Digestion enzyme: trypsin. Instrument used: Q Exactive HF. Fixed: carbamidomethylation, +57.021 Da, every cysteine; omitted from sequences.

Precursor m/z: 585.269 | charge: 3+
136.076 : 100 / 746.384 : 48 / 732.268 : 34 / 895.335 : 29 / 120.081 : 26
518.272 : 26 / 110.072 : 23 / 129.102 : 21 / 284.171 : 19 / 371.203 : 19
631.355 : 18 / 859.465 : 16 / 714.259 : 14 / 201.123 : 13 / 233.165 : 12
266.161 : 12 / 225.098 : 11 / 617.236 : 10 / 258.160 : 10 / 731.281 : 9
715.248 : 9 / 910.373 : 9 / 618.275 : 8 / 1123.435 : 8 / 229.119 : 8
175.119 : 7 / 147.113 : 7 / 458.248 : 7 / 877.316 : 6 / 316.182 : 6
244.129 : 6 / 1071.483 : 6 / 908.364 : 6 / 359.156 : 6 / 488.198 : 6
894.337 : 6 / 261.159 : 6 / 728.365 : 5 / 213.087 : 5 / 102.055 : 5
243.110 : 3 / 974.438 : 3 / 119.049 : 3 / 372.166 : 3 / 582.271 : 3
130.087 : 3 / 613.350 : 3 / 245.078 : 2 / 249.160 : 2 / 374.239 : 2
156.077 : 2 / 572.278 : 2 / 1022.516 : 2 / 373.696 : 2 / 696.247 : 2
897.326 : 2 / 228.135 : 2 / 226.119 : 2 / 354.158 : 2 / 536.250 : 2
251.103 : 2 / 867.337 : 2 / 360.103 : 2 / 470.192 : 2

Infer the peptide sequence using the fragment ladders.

Charge 3+ and m/z 585.269 put the neutral mass of the precursor at 1752.785 Da.

From a start of water plus a proton (19.018), the y ions read from the C-terminal end:
y1 147.113: +128.095 = K
y2 284.171: +137.058 = H
y3 371.203: +87.032 = S
y4 518.272: +147.069 = F
y5 631.355: +113.083 = L/I
y6 746.384: +115.029 = D
y7 859.465: +113.081 = L/I
From the last y ion up to MH+: 894.33 = unidentified residues

The b ladder begins at 1.007 (a proton) and is read from the N-terminus:
b2 244.129: +243.122 = a mass that would fit D + K, or R + S
b3 359.156: +115.027 = D
b4 488.198: +129.042 = E
b5 617.236: +129.038 = E
b6 732.268: +115.032 = a mass that would fit D
b7 895.335: +163.067 = Y
b9 1123.435: +228.100 = a mass that would fit D + L/I, or E + V, or M + P, or N + N

The steps fix (243.122 Da)DEE(115.032 Da)YLDLFSHK, where a mass stands for residues that they leave open. Each L may be isoleucine.

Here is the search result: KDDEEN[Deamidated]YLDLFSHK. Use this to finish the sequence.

243.122 Da is KD, whose residues add up to 243.122.
115.032 Da is N[Deamidated], whose residues add up to 115.027.
Calculated mass 1752.784 Da; observed 1752.785 Da.

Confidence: 98%
Annotated peaks: y1+ = 147.113; y2+ = 284.171; y3+ = 371.203; y4+ = 518.272; y5+ = 631.355; y5++ = 316.182; y6+ = 746.384; y6++ = 373.696; y7+ = 859.465; b2+ = 244.129; b3+ = 359.156; b4+ = 488.198; b5+ = 617.236; b6+ = 732.268; b7+ = 895.335; b9+ = 1123.435; y1-H2O+ = 129.102; y1-NH3+ = 130.087; y2-H2O+ = 266.161; y5-H2O+ = 613.350; y6-H2O+ = 728.365; b2-H2O+ = 226.119; b4-H2O+ = 470.192; b6-H2O+ = 714.259; b6-NH3+ = 715.248; b7-H2O+ = 877.316; a7+ = 867.337; int LD-CO = 201.123; int SH = 225.098; int LD = 229.119; int LF-CO = 233.165; int DE = 245.078; int LF = 261.159; int FSH-H2O = 354.158; int DDE = 360.103; int FSH = 372.166; imm. E = 102.055; imm. H = 110.072; imm. F = 120.081; imm. Y = 136.076